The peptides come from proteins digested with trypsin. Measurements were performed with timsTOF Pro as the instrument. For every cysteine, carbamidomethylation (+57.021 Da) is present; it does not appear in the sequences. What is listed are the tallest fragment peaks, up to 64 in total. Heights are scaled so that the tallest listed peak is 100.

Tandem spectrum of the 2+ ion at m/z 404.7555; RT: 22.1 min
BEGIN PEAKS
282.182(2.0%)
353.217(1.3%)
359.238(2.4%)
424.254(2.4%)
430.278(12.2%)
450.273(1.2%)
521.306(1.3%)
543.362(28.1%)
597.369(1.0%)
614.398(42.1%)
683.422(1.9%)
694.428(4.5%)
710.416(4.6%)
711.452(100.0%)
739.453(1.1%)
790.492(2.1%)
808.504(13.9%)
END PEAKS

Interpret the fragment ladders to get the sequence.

Precursor m/z = 404.7555, charge = 2+, neutral mass = 807.496 Da.

y series, C-terminal residue first, counted from water plus a proton (19.018):
y? 359.238: +340.220 = a stretch of undetermined residues
y? 430.278: +71.040 = A
y? 543.362: +113.084 = L/I
y? 614.398: +71.036 = A
y? 711.452: +97.054 = P
Last y -> MH+ (whole peptide): 97.05 = P

b ions, from the N-terminus, starting at a proton (1.007):
b? 450.273: +449.266 = a stretch of undetermined residues
b? 521.306: +71.033 = A
From the last b ion to the whole peptide (MH+, less water): 269.19 = perhaps L/I + R (order unknown)

Sequence with mass gaps: PPALAA<269.19>. L = Leu or Ile.

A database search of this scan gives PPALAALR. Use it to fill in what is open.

The gap of 269.19 is LR, calculated 269.185.
The peptide's calculated mass is 807.497 Da.

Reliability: firm, 99%
Marked peaks: 282.182 is PAL internal, 353.217 is PALA internal, 359.238 is y3, 424.254 is PALAA internal, 430.278 is y4, 450.273 is b5, 521.306 is b6, 543.362 is y5, 597.369 is y6-17, 614.398 is y6, 694.428 is y7-17, 711.452 is y7, 808.504 is parent